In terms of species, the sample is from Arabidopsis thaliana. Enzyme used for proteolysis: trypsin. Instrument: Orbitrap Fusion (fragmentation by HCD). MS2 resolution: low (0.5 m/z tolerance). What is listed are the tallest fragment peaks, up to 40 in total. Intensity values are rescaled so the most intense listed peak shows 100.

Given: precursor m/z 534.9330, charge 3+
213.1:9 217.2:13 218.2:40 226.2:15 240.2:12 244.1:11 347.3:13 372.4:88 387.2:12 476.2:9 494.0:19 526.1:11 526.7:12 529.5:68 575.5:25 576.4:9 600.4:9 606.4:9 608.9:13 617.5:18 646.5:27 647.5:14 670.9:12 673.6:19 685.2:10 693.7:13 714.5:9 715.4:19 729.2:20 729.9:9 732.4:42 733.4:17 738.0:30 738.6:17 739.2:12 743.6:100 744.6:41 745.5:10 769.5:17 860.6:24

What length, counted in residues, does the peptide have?
14 residues in total.

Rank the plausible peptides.
  KEETEDKPAVEEAK	very strong, 99%

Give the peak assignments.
[(743.6, "y7"), (372.4, "y7 2+"), (732.4, "b6"), (744.6, "y7 iso1"), (218.2, "y2"), (738.0, "y13 2+"), (646.5, "y6"), (575.5, "y5"), (860.6, "b7"), (729.2, "b13 2+ or y13-H2O 2+"), (673.6, "y12 2+"), (494.0, "y9 2+"), (617.5, "b5"), (733.4, "b6 iso1"), (647.5, "y6 iso1"), (693.7, "b12 2+"), (608.9, "y11 2+"), (347.3, "y3"), (714.5, "b6-H2O"), (576.4, "y5 iso1")]

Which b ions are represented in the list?
b5, b6, b7 and b12.

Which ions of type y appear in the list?
y2, y3, y5, y6, y7, y9, y11, y12 and y13.

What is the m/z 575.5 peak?
m/z 575.5 is identified as y5, representing the last 5 residues (VEEAK), charge 1+.

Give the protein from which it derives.
Eukaryotic translation initiation factor 4B3 (EIF4B3, Q9SZP8), residues 403 to 416; the same sequence is also encoded elsewhere (other genes: 1).